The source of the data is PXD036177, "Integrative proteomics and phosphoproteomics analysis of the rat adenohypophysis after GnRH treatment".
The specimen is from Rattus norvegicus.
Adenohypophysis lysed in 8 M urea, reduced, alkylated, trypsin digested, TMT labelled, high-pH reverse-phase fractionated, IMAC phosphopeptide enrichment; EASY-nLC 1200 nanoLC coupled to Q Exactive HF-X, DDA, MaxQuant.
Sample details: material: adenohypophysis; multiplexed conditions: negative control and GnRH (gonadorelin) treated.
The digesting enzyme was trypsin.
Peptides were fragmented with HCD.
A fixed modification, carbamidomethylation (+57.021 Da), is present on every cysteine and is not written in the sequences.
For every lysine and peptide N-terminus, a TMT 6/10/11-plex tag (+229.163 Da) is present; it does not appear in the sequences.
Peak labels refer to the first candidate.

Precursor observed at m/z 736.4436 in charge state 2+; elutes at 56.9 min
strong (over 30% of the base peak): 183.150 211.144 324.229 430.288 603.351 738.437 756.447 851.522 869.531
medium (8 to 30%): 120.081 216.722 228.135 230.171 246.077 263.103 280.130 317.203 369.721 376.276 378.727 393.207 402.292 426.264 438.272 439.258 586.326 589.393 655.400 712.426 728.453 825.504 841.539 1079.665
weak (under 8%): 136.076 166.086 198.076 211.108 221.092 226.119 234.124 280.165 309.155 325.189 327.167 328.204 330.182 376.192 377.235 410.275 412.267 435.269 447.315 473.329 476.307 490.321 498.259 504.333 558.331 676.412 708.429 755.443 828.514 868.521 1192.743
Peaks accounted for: y1 +F = 166.086 | y2 +N = 280.130 | y5 +PLL = 603.351 | b1 +S = 317.203 | b2 +L = 430.288 | b4 +PQ = 655.400 | b5 +T = 756.447 | b6 +I = 869.531 | b8 +PL = 1079.665 | b9 +L = 1192.743 | y2-NH3 = 263.103 | y3-NH3 = 376.192 | y5-NH3 = 586.326 | b5-H2O = 738.437 | b6-H2O = 851.522 | a2 = 402.292 | a5 = 728.453 | a6 = 841.539 | int(LP-CO) = 183.150 | int(LP) = 211.144 | int(PQ) = 226.119 | int(LN) = 228.135 | int(PQT-H2O) = 309.155 | int(IPL) = 324.229 | int(PQT) = 327.167 | int(PLLN) = 438.272 | imm. F = 120.081 | intact tag = 230.171
Leading candidate: SLPQTIPLLNF
Confidence: 99%
PTMs: only the fixed ones
Formula: C67[13C]4H115N14[15N]O18
Share of listed intensity explained: 72%
Cleavages seen: 8 of 10
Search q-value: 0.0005
Protein: Serine protease inhibitor A3K (Serpina3k, P05545)
Organism: Rattus norvegicus
Measured neutral mass: 1470.873 Da
Termini: one end was not made by the enzyme
Stretches of unproven order: P3-Q4, P7-L8